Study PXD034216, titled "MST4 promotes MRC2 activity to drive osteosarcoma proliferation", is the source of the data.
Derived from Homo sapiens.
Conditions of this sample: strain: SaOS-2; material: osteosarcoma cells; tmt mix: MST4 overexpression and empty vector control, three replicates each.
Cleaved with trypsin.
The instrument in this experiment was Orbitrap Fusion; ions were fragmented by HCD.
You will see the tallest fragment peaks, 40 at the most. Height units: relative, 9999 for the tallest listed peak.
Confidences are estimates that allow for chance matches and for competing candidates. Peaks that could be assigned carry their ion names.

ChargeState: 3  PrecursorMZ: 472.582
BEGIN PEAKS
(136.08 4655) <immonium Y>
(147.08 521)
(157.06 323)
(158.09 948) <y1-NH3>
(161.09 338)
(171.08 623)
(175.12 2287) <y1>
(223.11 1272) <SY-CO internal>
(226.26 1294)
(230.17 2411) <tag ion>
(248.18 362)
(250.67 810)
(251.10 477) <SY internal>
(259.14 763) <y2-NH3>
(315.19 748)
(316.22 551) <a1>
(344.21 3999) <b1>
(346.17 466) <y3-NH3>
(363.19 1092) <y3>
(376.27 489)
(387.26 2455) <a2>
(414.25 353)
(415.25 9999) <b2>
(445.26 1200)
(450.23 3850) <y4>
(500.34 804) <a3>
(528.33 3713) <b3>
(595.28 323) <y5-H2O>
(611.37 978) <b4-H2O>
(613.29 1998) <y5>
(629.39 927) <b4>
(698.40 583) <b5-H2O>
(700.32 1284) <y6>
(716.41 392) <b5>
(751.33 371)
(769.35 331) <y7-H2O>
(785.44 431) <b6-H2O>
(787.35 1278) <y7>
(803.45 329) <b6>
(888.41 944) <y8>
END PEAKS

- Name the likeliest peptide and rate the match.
  (tmt)-NAITSSYSSTR, high

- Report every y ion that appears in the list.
  y1, y3, y4, y5, y6, y7 and y8.

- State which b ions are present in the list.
  b1, b2, b3, b4, b5 and b6.

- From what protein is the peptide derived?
  Nuclear envelope pore membrane protein POM 121 (POM121, Q96HA1), residues 411 to 421; the same sequence is also encoded elsewhere (other genes: 1).